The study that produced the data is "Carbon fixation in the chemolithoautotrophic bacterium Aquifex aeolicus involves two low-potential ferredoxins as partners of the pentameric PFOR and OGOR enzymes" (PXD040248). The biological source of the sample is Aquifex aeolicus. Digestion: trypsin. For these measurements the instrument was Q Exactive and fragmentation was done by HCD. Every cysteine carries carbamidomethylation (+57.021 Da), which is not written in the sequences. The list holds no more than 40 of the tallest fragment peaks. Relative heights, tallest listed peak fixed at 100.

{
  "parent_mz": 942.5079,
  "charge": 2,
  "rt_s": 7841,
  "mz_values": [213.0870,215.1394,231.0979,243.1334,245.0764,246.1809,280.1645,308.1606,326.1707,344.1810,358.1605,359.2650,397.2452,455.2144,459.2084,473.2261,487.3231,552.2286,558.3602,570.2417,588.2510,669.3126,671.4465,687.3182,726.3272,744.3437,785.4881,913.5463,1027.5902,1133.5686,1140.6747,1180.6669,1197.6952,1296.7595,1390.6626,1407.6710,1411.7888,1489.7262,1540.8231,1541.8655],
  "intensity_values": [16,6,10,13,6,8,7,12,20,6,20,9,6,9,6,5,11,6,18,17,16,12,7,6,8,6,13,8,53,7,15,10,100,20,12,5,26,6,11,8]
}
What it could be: {"ETLEDVGINQNLAQLVK": "99%"}
Mods: none
Chemical formula: C81H138N22O29
Calculated monoisotopic mass: 1883.0000 Da
Mass error: +0.7 ppm
Matched intensity: 88%
Protein match: Iron-sulfur cluster carrier protein (mrp, O66946)
Residues: 13-29
Organism: Aquifex aeolicus
Measured neutral mass: 1883.001 Da
Order not shown by the fragments: E1-T2, V16-K17
Annotated peaks:
246.1809 y2 +VK
359.2650 y3 +L
487.3231 y4 +Q
558.3602 y5 +A
671.4465 y6 +L
785.4881 y7 +N
913.5463 y8 +Q
1027.5902 y9 +N
1140.6747 y10 +I
1197.6952 y11 +G
1296.7595 y12 +V
1411.7888 y13 +D
1540.8231 y14 +E
231.0979 b2 +ET
344.1810 b3 +L
473.2261 b4 +E
588.2510 b5 +D
687.3182 b6 +V
744.3437 b7 +G
1180.6669 y11-NH3
213.0870 b2-H2O
326.1707 b3-H2O
455.2144 b4-H2O
570.2417 b5-H2O
669.3126 b6-H2O
726.3272 b7-H2O
215.1394 internal-TL
243.1334 internal-LE
245.0764 internal-ED
358.1605 internal-LED
459.2084 internal-TLED